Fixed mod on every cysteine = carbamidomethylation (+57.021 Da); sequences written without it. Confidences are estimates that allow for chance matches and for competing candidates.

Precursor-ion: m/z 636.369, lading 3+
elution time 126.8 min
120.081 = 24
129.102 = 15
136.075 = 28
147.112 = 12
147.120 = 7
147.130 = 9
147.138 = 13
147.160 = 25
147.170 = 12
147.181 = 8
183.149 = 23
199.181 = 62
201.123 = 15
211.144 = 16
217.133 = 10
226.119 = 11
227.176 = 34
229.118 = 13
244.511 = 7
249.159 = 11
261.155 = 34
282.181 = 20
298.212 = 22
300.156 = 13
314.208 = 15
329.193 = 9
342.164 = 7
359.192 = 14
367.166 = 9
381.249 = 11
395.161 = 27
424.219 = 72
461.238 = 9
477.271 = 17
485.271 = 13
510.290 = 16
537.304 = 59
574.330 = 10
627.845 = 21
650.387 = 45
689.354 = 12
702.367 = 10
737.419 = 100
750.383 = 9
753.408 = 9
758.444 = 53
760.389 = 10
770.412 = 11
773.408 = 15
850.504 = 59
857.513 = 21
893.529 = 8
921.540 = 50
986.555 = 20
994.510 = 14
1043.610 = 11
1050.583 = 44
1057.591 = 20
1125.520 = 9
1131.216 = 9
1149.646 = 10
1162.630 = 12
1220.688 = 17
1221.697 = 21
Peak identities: 147.112 y1, 261.155 y2, 424.219 y3, 537.304 y4, 650.387 y5, 737.419 y6, 850.504 y7, 921.540 y8, 1050.583 y9, 1149.646 y10, 1220.688 y11, 227.176 b2, 298.212 b3, 758.444 b7, 857.513 b8, 986.555 b9, 1057.591 b10, 129.102 y1-18, 199.181 a2, 201.123 int. LS, 229.118 int. VE, 300.156 int. AVE, 314.208 int. LSL, 461.238 int. IAYP(ox), 477.271 int. SLIY, 136.075 imm(Y), 1221.697 y11 iso1
Suggested sequence: LIAYP(ox)IAVEALSLIYNK
Conf.: 0.35
Other possibilities: none close

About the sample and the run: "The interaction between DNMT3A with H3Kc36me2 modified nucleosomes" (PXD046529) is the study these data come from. Species sampled: Homo sapiens. The peptides come from proteins digested with trypsin. What were the spectra measured on? Orbitrap Fusion Lumos.